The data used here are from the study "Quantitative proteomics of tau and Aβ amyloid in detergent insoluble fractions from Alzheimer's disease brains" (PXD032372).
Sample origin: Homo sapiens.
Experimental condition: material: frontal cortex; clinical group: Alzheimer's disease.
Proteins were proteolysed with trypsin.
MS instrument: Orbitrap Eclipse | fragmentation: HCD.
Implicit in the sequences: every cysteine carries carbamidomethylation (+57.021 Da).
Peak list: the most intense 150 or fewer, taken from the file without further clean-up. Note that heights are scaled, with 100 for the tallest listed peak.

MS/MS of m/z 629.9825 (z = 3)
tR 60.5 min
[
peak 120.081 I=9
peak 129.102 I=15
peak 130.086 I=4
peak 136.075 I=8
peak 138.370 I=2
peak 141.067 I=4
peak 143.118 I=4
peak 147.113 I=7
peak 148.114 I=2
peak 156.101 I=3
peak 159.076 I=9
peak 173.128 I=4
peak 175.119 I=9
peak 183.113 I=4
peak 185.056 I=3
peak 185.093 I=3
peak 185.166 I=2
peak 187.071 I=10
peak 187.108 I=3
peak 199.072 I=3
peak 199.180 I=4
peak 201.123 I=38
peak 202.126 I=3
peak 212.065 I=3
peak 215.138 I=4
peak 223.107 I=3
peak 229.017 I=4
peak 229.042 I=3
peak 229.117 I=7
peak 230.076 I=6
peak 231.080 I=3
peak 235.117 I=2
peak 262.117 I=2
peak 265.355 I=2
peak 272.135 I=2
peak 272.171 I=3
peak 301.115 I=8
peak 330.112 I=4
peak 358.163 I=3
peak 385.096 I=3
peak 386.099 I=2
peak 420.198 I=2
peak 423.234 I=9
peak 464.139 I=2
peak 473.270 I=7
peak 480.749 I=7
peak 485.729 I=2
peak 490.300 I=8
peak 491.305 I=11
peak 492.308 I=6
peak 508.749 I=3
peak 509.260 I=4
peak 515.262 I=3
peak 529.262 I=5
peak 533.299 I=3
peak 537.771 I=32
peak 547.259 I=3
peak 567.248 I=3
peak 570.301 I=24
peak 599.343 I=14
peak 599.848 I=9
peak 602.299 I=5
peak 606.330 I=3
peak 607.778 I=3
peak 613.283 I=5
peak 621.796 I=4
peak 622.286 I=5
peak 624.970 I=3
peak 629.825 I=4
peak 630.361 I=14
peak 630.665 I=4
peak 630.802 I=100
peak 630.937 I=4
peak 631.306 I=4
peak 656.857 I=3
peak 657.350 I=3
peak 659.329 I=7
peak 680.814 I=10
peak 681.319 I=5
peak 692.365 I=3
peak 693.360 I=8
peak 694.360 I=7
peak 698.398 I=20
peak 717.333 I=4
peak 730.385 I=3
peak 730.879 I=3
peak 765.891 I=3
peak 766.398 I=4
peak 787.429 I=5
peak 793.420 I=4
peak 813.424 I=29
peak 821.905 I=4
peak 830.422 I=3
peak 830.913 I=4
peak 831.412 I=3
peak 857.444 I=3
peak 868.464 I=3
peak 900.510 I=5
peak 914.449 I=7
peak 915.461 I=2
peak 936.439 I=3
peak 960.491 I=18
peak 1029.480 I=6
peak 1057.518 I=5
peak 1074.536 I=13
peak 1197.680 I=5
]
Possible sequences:
1. DIEAM(ox)DPSILKGEPATGK (99%)
Modifications: oxidation on M5; Molecular formula: C80H134N20O30S; Calculated mass: 1886.9295 Da; Precursor error: -2.0 ppm; Matched intensity: 20%; Bonds covered: 9 of 17; Protein: Vesicle-fusing ATPase (NSF, P46459); Location: 151-168; Measured neutral mass: 1886.926 Da; Order not shown by the fragments: D1-I2, A4-M5, P7-I9, G12-E13, P14-G17
Interpreted peaks: 129.10 -> y1-H2O; 130.09 -> y1-NH3; 147.11 -> y1; 187.11 -> y2-NH3; 201.12 -> a2; 202.13 -> a2 iso1; 229.12 -> b2; 358.16 -> b3; 473.27 -> y5; 599.34 -> y12(2+); 599.85 -> y12(2+) iso1; 656.86 -> y13(2+); 659.33 -> y7; 765.89 -> y15(2+); 766.40 -> y15(2+) iso1; 787.43 -> y8; 821.91 -> y16-NH3(2+); 830.42 -> y16(2+); 900.51 -> y9; 1197.68 -> y12